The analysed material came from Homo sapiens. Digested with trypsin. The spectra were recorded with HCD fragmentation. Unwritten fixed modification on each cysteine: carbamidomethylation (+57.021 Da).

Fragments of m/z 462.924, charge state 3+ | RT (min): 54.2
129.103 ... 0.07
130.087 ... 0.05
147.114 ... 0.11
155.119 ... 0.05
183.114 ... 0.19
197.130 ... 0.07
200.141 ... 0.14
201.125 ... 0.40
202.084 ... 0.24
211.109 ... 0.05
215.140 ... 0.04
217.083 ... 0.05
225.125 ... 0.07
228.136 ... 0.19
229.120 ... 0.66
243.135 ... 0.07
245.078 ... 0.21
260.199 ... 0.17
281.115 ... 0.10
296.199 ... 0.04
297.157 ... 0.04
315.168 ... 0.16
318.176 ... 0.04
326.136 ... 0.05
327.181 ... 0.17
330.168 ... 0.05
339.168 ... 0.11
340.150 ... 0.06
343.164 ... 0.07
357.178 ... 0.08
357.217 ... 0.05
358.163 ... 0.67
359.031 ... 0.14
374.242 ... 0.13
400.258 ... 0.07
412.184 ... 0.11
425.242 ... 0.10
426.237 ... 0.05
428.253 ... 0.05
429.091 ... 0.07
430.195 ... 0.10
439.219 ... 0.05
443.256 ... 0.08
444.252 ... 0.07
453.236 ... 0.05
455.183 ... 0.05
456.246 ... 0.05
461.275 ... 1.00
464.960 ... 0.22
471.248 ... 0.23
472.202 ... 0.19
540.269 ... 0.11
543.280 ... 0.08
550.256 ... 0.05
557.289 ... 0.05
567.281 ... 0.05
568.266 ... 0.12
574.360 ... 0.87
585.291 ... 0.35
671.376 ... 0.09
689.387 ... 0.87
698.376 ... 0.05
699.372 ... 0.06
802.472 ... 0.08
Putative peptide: LDELNIDISNIK
Match confidence: near certain
Formula: C60H103N15O22
Explained intensity: 79%
Backbone bonds with an ion: 10 of 11
Source protein: Glycerol kinase 2 (GK2, Q14410)
Observed mass: 1385.750 Da
Assignments: 147.114 y1, 260.199 y2, 374.242 y3, 461.275 y4, 574.360 y5, 689.387 y6, 802.472 y7, 229.120 b2, 358.163 b3, 471.248 b4, 585.291 b5, 698.376 b6, 129.103 y1-18, 130.087 y1-17, 357.217 y3-17, 444.252 y4-17, 671.376 y6-18, 211.109 b2-18, 340.150 b3-18, 453.236 b4-18, 567.281 b5-18, 568.266 b5-17, 201.125 a2, 330.168 a3, 443.256 a4, 200.141 internal LN-28, 202.084 internal SN, 215.140 internal EL-28, 217.083 internal DE-28, 225.125 internal EL-18, 228.136 internal LN, 243.135 internal EL, 245.078 internal DE, 297.157 internal ISN-18, 315.168 internal ISN, 339.168 internal ELN-18, 343.164 internal NID, 357.178 internal ELN, 428.253 internal ISNI, 430.195 internal DISN, 456.246 internal LNID